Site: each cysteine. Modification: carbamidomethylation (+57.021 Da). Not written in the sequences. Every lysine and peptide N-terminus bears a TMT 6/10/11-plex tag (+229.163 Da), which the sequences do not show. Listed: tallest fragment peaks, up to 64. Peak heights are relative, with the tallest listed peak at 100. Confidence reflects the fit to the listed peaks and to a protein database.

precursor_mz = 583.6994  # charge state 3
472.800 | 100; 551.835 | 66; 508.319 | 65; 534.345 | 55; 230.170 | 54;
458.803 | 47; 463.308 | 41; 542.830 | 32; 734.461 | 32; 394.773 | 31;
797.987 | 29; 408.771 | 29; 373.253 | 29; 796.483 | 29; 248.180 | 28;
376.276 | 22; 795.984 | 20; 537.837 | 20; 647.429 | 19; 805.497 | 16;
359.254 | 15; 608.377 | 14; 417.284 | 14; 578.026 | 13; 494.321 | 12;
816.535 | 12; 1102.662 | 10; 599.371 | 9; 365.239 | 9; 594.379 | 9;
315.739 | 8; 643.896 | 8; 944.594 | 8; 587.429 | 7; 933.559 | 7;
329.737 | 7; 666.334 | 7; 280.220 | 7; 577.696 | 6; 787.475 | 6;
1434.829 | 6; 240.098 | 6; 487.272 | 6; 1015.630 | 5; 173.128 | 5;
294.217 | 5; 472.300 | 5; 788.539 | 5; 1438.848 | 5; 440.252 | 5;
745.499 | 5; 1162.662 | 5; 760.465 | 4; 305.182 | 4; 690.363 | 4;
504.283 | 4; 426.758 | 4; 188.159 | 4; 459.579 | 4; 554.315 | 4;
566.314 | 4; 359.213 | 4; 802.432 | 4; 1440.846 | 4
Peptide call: KASAQASLASK (firm)
Modifications: only the fixed ones | Theoretical neutral mass: 1748.0765 Da | Precursor error: -0.1 ppm | Backbone bonds with an ion: 10 of 10 | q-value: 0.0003 | Neutral mass: 1748.076 Da | Order not fixed by the main ion series: none
Annotated peaks: y1 376.276; y2 463.308; y3 534.345; y4 647.429; y5 734.461; y6 805.497; y7 933.559; y10 1162.662; b1 587.429; b1^2+ 294.217; b2^2+ 329.737; b3 745.499; b3^2+ 373.253; b4 816.535; b4^2+ 408.771; b5 944.594; b5^2+ 472.800; b6 1015.630; b6^2+ 508.319; b7 1102.662; b7^2+ 551.835; b8^2+ 608.377; b9^2+ 643.896; b7-H2O^2+ 542.830; b8-H2O^2+ 599.371; a4 788.539; prec-H2O^3+ 577.696; prec-NH3^3+ 578.026; cleaved tag 230.170

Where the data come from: Species sampled: Rattus norvegicus. Sample conditions: material: whole brain. Proteolysis: trypsin. Measured on Orbitrap Fusion (HCD).